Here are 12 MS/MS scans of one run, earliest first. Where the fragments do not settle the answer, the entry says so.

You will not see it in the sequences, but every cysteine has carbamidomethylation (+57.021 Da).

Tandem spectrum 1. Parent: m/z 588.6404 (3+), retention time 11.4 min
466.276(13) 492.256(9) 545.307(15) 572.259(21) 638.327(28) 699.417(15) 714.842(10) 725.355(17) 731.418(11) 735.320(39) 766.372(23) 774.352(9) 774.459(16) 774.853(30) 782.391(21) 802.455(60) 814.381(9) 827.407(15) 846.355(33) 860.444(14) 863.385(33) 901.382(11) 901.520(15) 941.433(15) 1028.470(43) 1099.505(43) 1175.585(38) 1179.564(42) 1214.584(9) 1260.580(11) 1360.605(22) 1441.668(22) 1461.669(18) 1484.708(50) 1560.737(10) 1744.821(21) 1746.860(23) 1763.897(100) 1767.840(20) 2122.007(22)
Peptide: FRQIVSAVQYCHQK, probability 0.90
Modifications: only the fixed ones | Precursor error: +3.2 ppm | Intensity explained: 34% | Order not fixed by the main ion series: F1-S6, C11-K14
Ions assigned:
466.276(13)(?) 492.256(9)(?) 545.307(15)(?) 572.259(21)(y4) 638.327(28)(?) 699.417(15)(?) 714.842(10)(?) 725.355(17)(?) 731.418(11)(b6) 735.320(39)(y5) 766.372(23)(?) 774.352(9)(?) 774.459(16)(a7) 774.853(30)(?) 782.391(21)(?) 802.455(60)(b7) 814.381(9)(?) 827.407(15)(?) 846.355(33)(y6-NH3) 860.444(14)(?) 863.385(33)(y6) 901.382(11)(?) 901.520(15)(b8) 941.433(15)(?) 1028.470(43)(?) 1099.505(43)(?) 1175.585(38)(?) 1179.564(42)(?) 1214.584(9)(?) 1260.580(11)(?) 1360.605(22)(?) 1441.668(22)(?) 1461.669(18)(?) 1484.708(50)(?) 1560.737(10)(?) 1744.821(21)(?) 1746.860(23)(?) 1763.897(100)(precursor) 1767.840(20)(?) 2122.007(22)(?)

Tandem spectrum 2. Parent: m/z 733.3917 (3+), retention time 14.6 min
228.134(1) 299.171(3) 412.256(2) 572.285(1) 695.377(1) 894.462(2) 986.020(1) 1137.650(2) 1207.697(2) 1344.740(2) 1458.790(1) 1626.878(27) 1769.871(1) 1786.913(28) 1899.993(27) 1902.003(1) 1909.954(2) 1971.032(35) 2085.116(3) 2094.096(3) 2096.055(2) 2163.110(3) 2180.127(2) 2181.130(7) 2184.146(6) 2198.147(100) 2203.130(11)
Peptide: NLALCPANHAPLREQGAIPR, probability 0.90
Modifications: only the fixed ones | Precursor error: -0.3 ppm | Intensity explained: 85% | Order not fixed by the main ion series: P6-A7, A10-R20
Ions assigned:
228.134(1)(b2) 299.171(3)(b3) 412.256(2)(b4) 572.285(1)(b5) 695.377(1)(y19+++) 894.462(2)(?) 986.020(1)(y18++) 1137.650(2)(?) 1207.697(2)(y11) 1344.740(2)(y12) 1458.790(1)(y13) 1626.878(27)(y15) 1769.871(1)(y16-NH3) 1786.913(28)(y16) 1899.993(27)(y17) 1902.003(1)(?) 1909.954(2)(b18-NH3) 1971.032(35)(y18) 2085.116(3)(?) 2094.096(3)(?) 2096.055(2)(?) 2163.110(3)(?) 2180.127(2)(?) 2181.130(7)(?) 2184.146(6)(?) 2198.147(100)(precursor) 2203.130(11)(?)

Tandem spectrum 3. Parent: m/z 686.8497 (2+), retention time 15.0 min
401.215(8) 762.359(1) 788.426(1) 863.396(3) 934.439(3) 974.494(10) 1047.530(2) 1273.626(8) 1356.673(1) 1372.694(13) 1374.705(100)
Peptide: VPELATCQELGR, probability 0.90
Modifications: only the fixed ones | Precursor error: +2.3 ppm | Intensity explained: 18% | Order not fixed by the main ion series: P2-E3, A5-T6, C7-R12
Ions assigned:
401.215(8)(?) 762.359(1)(y6) 788.426(1)(?) 863.396(3)(?) 934.439(3)(y8) 974.494(10)(?) 1047.530(2)(y9) 1273.626(8)(y11) 1356.673(1)(?) 1372.694(13)(precursor) 1374.705(100)(?)

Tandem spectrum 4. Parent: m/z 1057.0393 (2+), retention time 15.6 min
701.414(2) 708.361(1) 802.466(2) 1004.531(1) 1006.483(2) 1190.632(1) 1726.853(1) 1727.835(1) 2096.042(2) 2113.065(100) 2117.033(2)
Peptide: SSLVSAYSQSVSDTPESIKK, probability 0.90
Modifications: none | Precursor error: +2.6 ppm | Intensity explained: 94% | Order not fixed by the main ion series: S1-V4, S5-Y7, S8-Q9, S10-V11, S12-D13, P15-K20
Ions assigned:
701.414(2)(y6) 708.361(1)(b7) 802.466(2)(y7) 1004.531(1)(y9) 1006.483(2)(?) 1190.632(1)(y11) 1726.853(1)(y16) 1727.835(1)(?) 2096.042(2)(?) 2113.065(100)(precursor) 2117.033(2)(?)

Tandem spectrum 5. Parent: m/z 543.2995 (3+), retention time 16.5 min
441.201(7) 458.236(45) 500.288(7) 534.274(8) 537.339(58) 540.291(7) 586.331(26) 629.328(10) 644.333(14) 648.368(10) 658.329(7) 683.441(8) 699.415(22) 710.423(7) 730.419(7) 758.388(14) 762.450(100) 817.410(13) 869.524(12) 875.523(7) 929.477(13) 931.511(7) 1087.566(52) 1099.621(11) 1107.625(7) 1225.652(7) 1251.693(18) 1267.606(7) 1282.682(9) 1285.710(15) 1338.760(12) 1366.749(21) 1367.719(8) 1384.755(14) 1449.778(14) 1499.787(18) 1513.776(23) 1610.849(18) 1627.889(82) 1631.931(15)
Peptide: KDVWTEGILKPADR, probability 0.99
Modifications: none | Precursor error: +2.3 ppm | Intensity explained: 39% | Order not fixed by the main ion series: T5-E6, G7-I8, P11-A12, D13-R14
Ions assigned:
441.201(7)(?) 458.236(45)(y4) 500.288(7)(?) 534.274(8)(?) 537.339(58)(?) 540.291(7)(?) 586.331(26)(y5) 629.328(10)(?) 644.333(14)(?) 648.368(10)(?) 658.329(7)(?) 683.441(8)(?) 699.415(22)(y6) 710.423(7)(?) 730.419(7)(?) 758.388(14)(?) 762.450(100)(?) 817.410(13)(?) 869.524(12)(y8) 875.523(7)(?) 929.477(13)(b8) 931.511(7)(?) 1087.566(52)(?) 1099.621(11)(y10) 1107.625(7)(?) 1225.652(7)(?) 1251.693(18)(?) 1267.606(7)(?) 1282.682(9)(?) 1285.710(15)(y11) 1338.760(12)(b12) 1366.749(21)(y12-H2O) 1367.719(8)(y12-NH3) 1384.755(14)(y12) 1449.778(14)(?) 1499.787(18)(y13) 1513.776(23)(?) 1610.849(18)(?) 1627.889(82)(precursor) 1631.931(15)(?)

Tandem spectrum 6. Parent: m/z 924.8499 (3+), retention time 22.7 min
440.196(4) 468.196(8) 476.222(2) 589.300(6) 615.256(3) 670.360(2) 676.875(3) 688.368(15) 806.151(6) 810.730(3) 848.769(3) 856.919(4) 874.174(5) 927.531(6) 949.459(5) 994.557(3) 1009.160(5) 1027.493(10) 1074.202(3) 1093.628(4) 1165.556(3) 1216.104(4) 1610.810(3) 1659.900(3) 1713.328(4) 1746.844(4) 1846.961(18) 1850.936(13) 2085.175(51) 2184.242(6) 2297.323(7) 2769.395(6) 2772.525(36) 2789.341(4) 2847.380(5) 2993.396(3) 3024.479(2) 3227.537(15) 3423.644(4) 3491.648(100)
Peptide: M[+15.9949]SQLLVPGATVPSPLRPWGPQTKPAK, probability 0.60 or something unlisted, probability 0.40
Ions assigned:
440.196(4)(?) 468.196(8)(?) 476.222(2)(b4) 589.300(6)(b5) 615.256(3)(?) 670.360(2)(b6-H2O) 676.875(3)(?) 688.368(15)(b6) 806.151(6)(?) 810.730(3)(?) 848.769(3)(?) 856.919(4)(?) 874.174(5)(?) 927.531(6)(?) 949.459(5)(?) 994.557(3)(y19++) 1009.160(5)(?) 1027.493(10)(?) 1074.202(3)(?) 1093.628(4)(?) 1165.556(3)(?) 1216.104(4)(?) 1610.810(3)(?) 1659.900(3)(y15) 1713.328(4)(?) 1746.844(4)(?) 1846.961(18)(?) 1850.936(13)(?) 2085.175(51)(y20) 2184.242(6)(y21) 2297.323(7)(y22) 2769.395(6)(?) 2772.525(36)(precursor) 2789.341(4)(?) 2847.380(5)(?) 2993.396(3)(?) 3024.479(2)(?) 3227.537(15)(?) 3423.644(4)(?) 3491.648(100)(?)

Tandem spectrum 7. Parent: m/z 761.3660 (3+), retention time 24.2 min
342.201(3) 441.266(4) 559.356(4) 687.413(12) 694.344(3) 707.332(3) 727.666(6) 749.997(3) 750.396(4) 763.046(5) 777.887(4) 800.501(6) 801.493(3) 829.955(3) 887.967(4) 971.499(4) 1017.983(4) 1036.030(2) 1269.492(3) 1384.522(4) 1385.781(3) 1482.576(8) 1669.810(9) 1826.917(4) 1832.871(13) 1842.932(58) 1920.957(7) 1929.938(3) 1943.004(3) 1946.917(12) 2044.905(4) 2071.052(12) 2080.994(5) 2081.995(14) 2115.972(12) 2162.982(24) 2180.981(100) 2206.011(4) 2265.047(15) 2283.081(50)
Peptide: SNCM[+15.9949]DCLDRTNVIQSLLAR, probability 0.90
Modifications: oxidation on M4 | Precursor error: +6.5 ppm | Intensity explained: 11% | Order not fixed by the main ion series: S1-N2, M4-D5, C6-L7, D8-V12, S15-R19
Ions assigned:
342.201(3)(?) 441.266(4)(?) 559.356(4)(y5) 687.413(12)(y6) 694.344(3)(?) 707.332(3)(?) 727.666(6)(?) 749.997(3)(?) 750.396(4)(?) 763.046(5)(?) 777.887(4)(?) 800.501(6)(y7) 801.493(3)(?) 829.955(3)(y14++) 887.967(4)(?) 971.499(4)(?) 1017.983(4)(?) 1036.030(2)(?) 1269.492(3)(?) 1384.522(4)(?) 1385.781(3)(y12) 1482.576(8)(b12) 1669.810(9)(?) 1826.917(4)(?) 1832.871(13)(?) 1842.932(58)(?) 1920.957(7)(y16) 1929.938(3)(?) 1943.004(3)(?) 1946.917(12)(?) 2044.905(4)(?) 2071.052(12)(?) 2080.994(5)(y17) 2081.995(14)(?) 2115.972(12)(?) 2162.982(24)(?) 2180.981(100)(?) 2206.011(4)(?) 2265.047(15)(?) 2283.081(50)(?)

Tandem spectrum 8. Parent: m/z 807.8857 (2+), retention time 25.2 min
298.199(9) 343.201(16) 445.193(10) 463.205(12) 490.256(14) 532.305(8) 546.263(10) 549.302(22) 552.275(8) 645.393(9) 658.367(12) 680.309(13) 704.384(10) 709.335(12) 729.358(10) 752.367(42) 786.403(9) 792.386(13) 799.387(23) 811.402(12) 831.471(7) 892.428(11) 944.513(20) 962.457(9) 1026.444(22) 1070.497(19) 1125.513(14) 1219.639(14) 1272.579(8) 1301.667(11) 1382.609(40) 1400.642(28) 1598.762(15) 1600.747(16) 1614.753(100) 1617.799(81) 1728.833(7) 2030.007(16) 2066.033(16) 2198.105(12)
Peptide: WEFIFM[+15.9949]QAEAQAK, probability 0.60 or SELDVGNFAEEFTR as its M+1 isotope, probability 0.05 or something unlisted, probability 0.35
More than one peptide fits the precursor and some of the fragments.
Ions assigned (top candidate):
298.199(9)(?) 343.201(16)(?) 445.193(10)(b3-H2O) 463.205(12)(b3) 490.256(14)(?) 532.305(8)(?) 546.263(10)(?) 549.302(22)(?) 552.275(8)(?) 645.393(9)(?) 658.367(12)(?) 680.309(13)(?) 704.384(10)(?) 709.335(12)(?) 729.358(10)(?) 752.367(42)(?) 786.403(9)(?) 792.386(13)(?) 799.387(23)(precursor-NH3++) 811.402(12)(?) 831.471(7)(?) 892.428(11)(y8) 944.513(20)(?) 962.457(9)(?) 1026.444(22)(?) 1070.497(19)(?) 1125.513(14)(?) 1219.639(14)(?) 1272.579(8)(?) 1301.667(11)(?) 1382.609(40)(?) 1400.642(28)(?) 1598.762(15)(?) 1600.747(16)(?) 1614.753(100)(precursor) 1617.799(81)(?) 1728.833(7)(?) 2030.007(16)(?) 2066.033(16)(?) 2198.105(12)(?)

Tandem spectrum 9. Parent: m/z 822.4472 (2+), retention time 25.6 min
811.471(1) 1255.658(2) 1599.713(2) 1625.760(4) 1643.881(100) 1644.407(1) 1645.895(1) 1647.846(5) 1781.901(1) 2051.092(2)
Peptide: RAVEELLESLDLEK, probability 0.60 or something unlisted, probability 0.40
Ions assigned:
811.471(1)(b7) 1255.658(2)(b11) 1599.713(2)(?) 1625.760(4)(?) 1643.881(100)(precursor) 1644.407(1)(?) 1645.895(1)(?) 1647.846(5)(?) 1781.901(1)(?) 2051.092(2)(?)

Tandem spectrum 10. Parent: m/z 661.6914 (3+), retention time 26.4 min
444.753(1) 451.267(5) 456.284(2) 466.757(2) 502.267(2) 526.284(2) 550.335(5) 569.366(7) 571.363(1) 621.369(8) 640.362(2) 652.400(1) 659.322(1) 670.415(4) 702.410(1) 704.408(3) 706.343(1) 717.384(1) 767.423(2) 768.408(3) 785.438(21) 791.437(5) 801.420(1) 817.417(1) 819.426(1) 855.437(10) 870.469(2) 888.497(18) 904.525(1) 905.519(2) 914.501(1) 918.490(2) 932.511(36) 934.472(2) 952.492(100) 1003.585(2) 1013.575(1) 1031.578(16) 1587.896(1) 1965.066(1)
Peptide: KDVLLTDFVPSM[+15.9949]AVYIR, probability 0.99
Modifications: oxidation on M12 | Precursor error: -1.2 ppm | Intensity explained: 93% | Order not fixed by the main ion series: K1-D2, V3-L4, Y15-R17
Ions assigned:
444.753(1)(?) 451.267(5)(y3) 456.284(2)(b4) 466.757(2)(b8++) 502.267(2)(?) 526.284(2)(y9++) 550.335(5)(y4) 569.366(7)(b5) 571.363(1)(?) 621.369(8)(y5) 640.362(2)(precursor-CH4SO+++) 652.400(1)(b6-H2O) 659.322(1)(?) 670.415(4)(b6) 702.410(1)(?) 704.408(3)(y6-CH4SO) 706.343(1)(?) 717.384(1)(?) 767.423(2)(b7-H2O) 768.408(3)(y6) 785.438(21)(b7) 791.437(5)(y7-CH4SO) 801.420(1)(?) 817.417(1)(?) 819.426(1)(?) 855.437(10)(y7) 870.469(2)(y15++) 888.497(18)(y8-CH4SO) 904.525(1)(?) 905.519(2)(?) 914.501(1)(b8-H2O) 918.490(2)(?) 932.511(36)(b8) 934.472(2)(y8-H2O) 952.492(100)(y8) 1003.585(2)(a9) 1013.575(1)(b9-H2O) 1031.578(16)(b9) 1587.896(1)(?) 1965.066(1)(?)

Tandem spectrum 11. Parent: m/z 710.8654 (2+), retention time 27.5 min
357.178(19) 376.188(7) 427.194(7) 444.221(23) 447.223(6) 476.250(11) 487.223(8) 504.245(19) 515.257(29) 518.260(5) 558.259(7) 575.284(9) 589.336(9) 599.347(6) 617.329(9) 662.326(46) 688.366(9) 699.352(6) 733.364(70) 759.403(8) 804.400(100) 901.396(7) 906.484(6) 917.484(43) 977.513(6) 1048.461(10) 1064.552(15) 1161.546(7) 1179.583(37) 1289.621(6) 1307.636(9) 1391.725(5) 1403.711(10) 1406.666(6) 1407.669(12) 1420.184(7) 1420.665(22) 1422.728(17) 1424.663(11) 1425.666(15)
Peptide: LQDFLAAFAPGDR, probability 0.99
Modifications: none | Precursor error: +1.1 ppm | Intensity explained: 75% | Order not fixed by the main ion series: P10-R13
Ions assigned:
357.178(19)(b3) 376.188(7)(int DFL) 427.194(7)(y4-NH3) 444.221(23)(y4) 447.223(6)(int DFLA) 476.250(11)(a4) 487.223(8)(b4-NH3) 504.245(19)(b4) 515.257(29)(y5) 518.260(5)(?) 558.259(7)(?) 575.284(9)(?) 589.336(9)(a5) 599.347(6)(?) 617.329(9)(b5) 662.326(46)(y6) 688.366(9)(b6) 699.352(6)(?) 733.364(70)(y7) 759.403(8)(b7) 804.400(100)(y8) 901.396(7)(?) 906.484(6)(?) 917.484(43)(y9) 977.513(6)(b9) 1048.461(10)(?) 1064.552(15)(y10) 1161.546(7)(?) 1179.583(37)(y11) 1289.621(6)(y12-H2O) 1307.636(9)(y12) 1391.725(5)(?) 1403.711(10)(?) 1406.666(6)(?) 1407.669(12)(?) 1420.184(7)(?) 1420.665(22)(?) 1422.728(17)(?) 1424.663(11)(?) 1425.666(15)(?)

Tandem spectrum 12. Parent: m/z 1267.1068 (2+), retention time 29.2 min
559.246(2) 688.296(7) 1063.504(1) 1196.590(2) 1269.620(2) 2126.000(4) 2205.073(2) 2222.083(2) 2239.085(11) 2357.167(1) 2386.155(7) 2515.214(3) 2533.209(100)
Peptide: AAGEVMEPANLLAEEKDEDLLFE, probability 0.90
Modifications: none | Precursor error: +1.9 ppm | Intensity explained: 94% | Order not fixed by the main ion series: A1-E4, V5-E7, P8-L12, A13-L20
Ions assigned:
559.246(2)(?) 688.296(7)(b7) 1063.504(1)(b20++) 1196.590(2)(b12) 1269.620(2)(?) 2126.000(4)(b20) 2205.073(2)(y19) 2222.083(2)(?) 2239.085(11)(b21) 2357.167(1)(?) 2386.155(7)(b22) 2515.214(3)(?) 2533.209(100)(precursor)

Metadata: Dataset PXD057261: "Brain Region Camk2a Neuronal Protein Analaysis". organism=Mus musculus. Experimental condition: extract: BONCAT-labelled protein enrichment (DBCO beads). The digest was prepared with trypsin. Source instrument: timsTOF Pro.